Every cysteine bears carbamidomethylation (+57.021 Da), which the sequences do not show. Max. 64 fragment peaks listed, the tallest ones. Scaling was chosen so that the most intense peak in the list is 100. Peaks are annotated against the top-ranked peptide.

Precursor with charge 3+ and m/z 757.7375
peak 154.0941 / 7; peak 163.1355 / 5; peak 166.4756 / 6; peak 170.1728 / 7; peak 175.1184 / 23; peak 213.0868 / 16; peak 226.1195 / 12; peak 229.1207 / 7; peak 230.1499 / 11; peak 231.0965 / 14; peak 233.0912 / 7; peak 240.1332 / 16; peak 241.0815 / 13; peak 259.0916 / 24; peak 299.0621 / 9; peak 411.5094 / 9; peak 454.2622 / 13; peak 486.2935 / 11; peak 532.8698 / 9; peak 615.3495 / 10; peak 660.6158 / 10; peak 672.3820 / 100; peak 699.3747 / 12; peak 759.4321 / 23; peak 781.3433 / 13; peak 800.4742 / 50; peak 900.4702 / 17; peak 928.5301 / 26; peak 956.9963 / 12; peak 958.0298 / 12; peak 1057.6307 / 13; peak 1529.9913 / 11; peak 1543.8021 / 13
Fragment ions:
| m/z | ion |
|---|---|
| 175.1184 | y1 +R |
| 672.3820 | y5 |
| 800.4742 | y6 +K |
| 928.5301 | y7 +Q |
| 900.4702 | y14(2+) |
| 956.9963 | y15(2+) +I |
| 231.0965 | b2 +ET |
| 213.0868 | b2-H2O |
| 454.2622 | b4-H2O |
| 230.1499 | internal TK |
| 241.0815 | internal EE-H2O |
| 259.0916 | internal EE |
Likeliest peptide: ETKIEEEELNKQKPIWTR
Confidence in the match: probable, 90%
Could also be: none found
Theoretical neutral mass: 2270.1907 Da
Share of listed intensity explained: 59%
Bond coverage: 7 of 17
Source protein: Heat shock protein 90 (MMYC01_207924, A0A175VT02)
Location: 256-273
Observed mass: 2270.191 Da
Residues whose order the peaks leave open: E1-T2, E5-K11, P14-T17

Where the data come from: The biological source of the sample is Madurella mycetomatis. The digestion used trypsin. Fragmentation was carried out by HCD, with Q Exactive as the instrument.